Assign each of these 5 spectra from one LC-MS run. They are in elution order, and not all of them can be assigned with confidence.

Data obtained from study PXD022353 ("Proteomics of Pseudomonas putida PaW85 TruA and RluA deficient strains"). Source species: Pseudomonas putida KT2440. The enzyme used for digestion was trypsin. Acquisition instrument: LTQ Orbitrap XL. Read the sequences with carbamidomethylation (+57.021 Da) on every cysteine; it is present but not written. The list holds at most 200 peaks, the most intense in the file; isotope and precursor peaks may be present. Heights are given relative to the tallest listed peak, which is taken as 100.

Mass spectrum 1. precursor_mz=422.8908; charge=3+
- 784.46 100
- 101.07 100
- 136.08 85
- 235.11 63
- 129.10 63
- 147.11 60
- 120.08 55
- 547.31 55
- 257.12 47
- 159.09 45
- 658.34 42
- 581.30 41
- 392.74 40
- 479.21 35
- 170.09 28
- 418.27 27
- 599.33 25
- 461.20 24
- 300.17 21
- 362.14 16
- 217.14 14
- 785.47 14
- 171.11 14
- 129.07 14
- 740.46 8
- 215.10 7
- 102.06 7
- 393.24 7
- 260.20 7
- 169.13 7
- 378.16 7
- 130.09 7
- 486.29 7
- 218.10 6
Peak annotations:
101.07: imm. Q
136.08: imm. Y
129.10: y1-18
147.11: y1
547.31: y5
658.34: y6-17
479.21: b4
418.27: y4
461.20: b4-18
215.10: b2
102.06: imm. E
260.20: y2
378.16: b3
130.09: y1-17
Possible identities: {"VDYTLQEGTLK": "likely", "VDYTIQEGTLK": "unlikely"}
I/L variants: identical fragment masses.

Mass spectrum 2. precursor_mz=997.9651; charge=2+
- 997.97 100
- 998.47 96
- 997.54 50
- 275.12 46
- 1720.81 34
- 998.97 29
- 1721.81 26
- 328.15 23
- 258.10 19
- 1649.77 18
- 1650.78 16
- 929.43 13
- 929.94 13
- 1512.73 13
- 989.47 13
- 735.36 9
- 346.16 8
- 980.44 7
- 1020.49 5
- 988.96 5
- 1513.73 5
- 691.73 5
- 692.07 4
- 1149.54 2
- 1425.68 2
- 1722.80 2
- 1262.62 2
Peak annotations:
997.97: precursor^2+
998.47: precursor^2+ M+1
275.12: b2
1720.81: y15
998.97: precursor^2+ M+2
1721.81: y15 M+1
328.15: b3-18
1649.77: y14
1650.78: y14 M+1
929.43: y16^2+
929.94: y16^2+ M+1
1512.73: y13
989.47: precursor-17^2+
735.36: y6
346.16: b3
1020.49: y9
988.96: precursor-18^2+
1513.73: y13 M+1
1149.54: y10
1425.68: y12
1722.80: y15 M+2
1262.62: y11
Possible identities: {"HHAHSYIEGIDMLANMR": "confident"}
Share of listed intensity explained: 85%; Bonds covered: 9 of 16; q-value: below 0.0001; Taxon: Pseudomonas putida

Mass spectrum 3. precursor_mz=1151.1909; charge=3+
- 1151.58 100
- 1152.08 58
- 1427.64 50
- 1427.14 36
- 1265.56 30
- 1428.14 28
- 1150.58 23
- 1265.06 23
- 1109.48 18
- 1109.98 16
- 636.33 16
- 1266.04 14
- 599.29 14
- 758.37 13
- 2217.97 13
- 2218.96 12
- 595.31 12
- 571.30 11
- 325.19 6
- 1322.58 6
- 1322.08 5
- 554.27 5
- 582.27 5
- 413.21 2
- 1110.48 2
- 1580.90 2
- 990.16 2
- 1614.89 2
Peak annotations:
1427.64: y26^2+ M+1
1427.14: y26^2+
1265.56: y23^2+ M+1
1428.14: y26^2+ M+2
1265.06: y23^2+
1109.48: y20^2+
1109.98: y20^2+ M+1
636.33: int(PLNPVD)
599.29: b5
758.37: y6
2217.97: y20
2218.96: y20 M+1
595.31: y5
571.30: a5
325.19: int(PLN)
1322.58: y24^2+ M+1
1322.08: y24^2+
582.27: b5-17
413.21: b4
1110.48: y20^2+ M+2
Possible identities: {"IANNWPLNPVDPSSMYGGTDKGYTDYPTYKS": "possible"}

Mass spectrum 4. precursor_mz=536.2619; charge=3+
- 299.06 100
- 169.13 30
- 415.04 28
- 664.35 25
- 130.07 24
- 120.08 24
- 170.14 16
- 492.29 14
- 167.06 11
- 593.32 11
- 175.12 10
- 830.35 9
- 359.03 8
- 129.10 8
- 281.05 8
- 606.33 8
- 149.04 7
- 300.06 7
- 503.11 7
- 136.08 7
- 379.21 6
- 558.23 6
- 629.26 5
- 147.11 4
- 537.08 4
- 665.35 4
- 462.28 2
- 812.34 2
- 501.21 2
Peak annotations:
664.35: y6
120.08: imm. F
593.32: y5
830.35: b8
129.10: y1-18
558.23: b5
629.26: b6
147.11: y1
462.28: y4
812.34: b8-18
Possible identities: {"THGDFASNIAMMLAK": "confident"}
Share of listed intensity explained: 24%; Bonds covered: 7 of 14; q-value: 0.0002; Taxon: Pseudomonas putida

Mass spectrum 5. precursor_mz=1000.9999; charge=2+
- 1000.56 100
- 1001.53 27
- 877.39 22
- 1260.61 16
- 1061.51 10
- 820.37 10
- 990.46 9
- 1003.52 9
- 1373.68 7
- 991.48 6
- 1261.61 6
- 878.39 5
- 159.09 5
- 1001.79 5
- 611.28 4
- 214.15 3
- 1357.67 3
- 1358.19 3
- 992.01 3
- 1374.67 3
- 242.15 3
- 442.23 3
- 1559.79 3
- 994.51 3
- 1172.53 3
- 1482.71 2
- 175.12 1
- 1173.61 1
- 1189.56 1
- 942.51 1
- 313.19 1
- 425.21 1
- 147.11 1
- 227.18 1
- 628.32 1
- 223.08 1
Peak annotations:
877.39: y7
1260.61: y11
1061.51: y9
820.37: y6
990.46: y8
1373.68: y12
991.48: y8 M+1
1261.61: y11 M+1
878.39: y7 M+1
159.09: imm. W
611.28: b5-17
214.15: a2
992.01: precursor-18^2+
242.15: b2
442.23: b4
1559.79: y13
994.51: b9-17
1172.53: y10-17
1189.56: y10
313.19: b3
425.21: b4-17
147.11: y1
628.32: b5
Possible identities: {"QIAEWLAQAIGPCTEWK": "confident"}
Share of listed intensity explained: 44%; Bonds covered: 11 of 16; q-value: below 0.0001; Taxon: Pseudomonas putida